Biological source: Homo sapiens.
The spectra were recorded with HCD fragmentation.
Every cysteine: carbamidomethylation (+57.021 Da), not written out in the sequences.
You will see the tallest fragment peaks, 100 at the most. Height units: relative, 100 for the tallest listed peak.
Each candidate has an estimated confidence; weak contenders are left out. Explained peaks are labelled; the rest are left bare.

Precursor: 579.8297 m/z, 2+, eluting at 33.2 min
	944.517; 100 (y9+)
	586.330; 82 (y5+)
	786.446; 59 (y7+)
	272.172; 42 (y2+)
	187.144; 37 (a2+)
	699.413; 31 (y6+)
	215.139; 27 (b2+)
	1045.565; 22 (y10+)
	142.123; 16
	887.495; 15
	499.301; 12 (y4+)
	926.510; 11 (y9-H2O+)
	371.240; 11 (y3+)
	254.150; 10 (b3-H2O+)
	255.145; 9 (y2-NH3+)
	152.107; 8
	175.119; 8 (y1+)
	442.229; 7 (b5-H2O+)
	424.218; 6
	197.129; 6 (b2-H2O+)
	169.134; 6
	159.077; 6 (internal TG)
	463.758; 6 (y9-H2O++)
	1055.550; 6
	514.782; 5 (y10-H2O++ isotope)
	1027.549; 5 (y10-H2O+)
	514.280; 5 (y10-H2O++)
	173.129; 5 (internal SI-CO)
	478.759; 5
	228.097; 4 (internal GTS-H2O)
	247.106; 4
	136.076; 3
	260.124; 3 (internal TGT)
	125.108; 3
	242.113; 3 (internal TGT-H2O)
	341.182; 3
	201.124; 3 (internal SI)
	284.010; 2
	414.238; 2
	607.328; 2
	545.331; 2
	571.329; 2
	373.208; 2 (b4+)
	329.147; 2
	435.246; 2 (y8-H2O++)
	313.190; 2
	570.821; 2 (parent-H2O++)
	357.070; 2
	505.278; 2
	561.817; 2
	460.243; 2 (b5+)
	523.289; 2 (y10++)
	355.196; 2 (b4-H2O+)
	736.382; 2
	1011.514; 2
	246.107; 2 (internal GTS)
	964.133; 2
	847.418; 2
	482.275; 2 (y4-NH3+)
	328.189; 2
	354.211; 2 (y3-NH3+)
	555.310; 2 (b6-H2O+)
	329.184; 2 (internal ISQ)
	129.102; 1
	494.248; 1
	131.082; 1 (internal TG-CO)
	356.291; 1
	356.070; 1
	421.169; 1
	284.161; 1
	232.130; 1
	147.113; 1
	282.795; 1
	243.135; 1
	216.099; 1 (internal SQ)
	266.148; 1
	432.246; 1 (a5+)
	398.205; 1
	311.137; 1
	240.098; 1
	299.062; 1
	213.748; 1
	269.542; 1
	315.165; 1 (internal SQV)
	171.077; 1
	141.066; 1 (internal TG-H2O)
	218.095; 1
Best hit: LTGTSISQVPR (99%)
Elemental formula: C49H87N15O17
Calculated mass: 1157.6404 Da
Error: +3.8 ppm
Explained intensity: 81%
Organism: Homo sapiens
Order taken from the database: G3-T4